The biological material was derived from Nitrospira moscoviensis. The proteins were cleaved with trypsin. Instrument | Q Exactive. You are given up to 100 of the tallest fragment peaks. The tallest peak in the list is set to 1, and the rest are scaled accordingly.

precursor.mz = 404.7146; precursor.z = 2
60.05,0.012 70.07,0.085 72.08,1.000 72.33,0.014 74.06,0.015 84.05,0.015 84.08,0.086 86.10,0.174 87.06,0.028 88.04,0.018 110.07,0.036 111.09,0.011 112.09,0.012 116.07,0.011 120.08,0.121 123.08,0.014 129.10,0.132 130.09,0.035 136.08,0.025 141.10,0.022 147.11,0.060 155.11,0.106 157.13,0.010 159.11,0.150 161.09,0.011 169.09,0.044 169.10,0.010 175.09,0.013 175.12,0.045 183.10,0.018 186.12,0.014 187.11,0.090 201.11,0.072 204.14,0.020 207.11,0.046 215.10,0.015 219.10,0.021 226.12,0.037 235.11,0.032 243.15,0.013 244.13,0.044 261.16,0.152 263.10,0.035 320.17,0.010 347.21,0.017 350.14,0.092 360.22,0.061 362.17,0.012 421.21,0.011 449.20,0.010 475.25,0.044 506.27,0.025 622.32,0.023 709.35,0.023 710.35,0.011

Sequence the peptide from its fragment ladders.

With m/z 404.7146 and charge 2+, the precursor has a neutral mass of 807.415 Da.

Here is the y series, read from the C-terminus and starting from water plus a proton (19.018):
y1 147.11: +128.09 = K
y2 261.16: +114.05 = N
y3 360.22: +99.06 = V
y4 475.25: +115.03 = D
y5 622.32: +147.07 = F
y6 709.35: +87.03 = S
From the last y ion to the whole peptide (MH+): 99.07 = V

b series, read from the N-terminus, starting from a proton (1.007):
b2 187.11: +186.10 = a mass that would fit S + V
b4 449.20: +262.09 = a mass that would fit D + F, or M + M
Gap between the last b ion and the whole peptide (MH+, less water): 341.21 = an unread stretch

VSFDVNK, calculated mass 807.413 Da, is the peptide that was matched.

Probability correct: 99%
Fragment annotation: imm. S = 60.05 | imm. V = 72.08 | imm. K-NH3 = 84.08 | imm. N = 87.06 | imm. D = 88.04 | imm. F = 120.08 | y1-H2O = 129.10 | y1-NH3 = 130.09 | y1 = 147.11 | a2 = 159.11 | b2-H2O = 169.10 | b2 = 187.11 | int. SF-CO = 207.11 | int. DV = 215.10 | int. SF = 235.11 | y2-H2O = 243.15 | y2-NH3 = 244.13 | y2 = 261.16 | int. FD = 263.10 | int. SFD = 350.14 | y3 = 360.22 | int. FDV = 362.17 | a4 = 421.21 | b4 = 449.20 | y4 = 475.25 | y5 = 622.32 | y6 = 709.35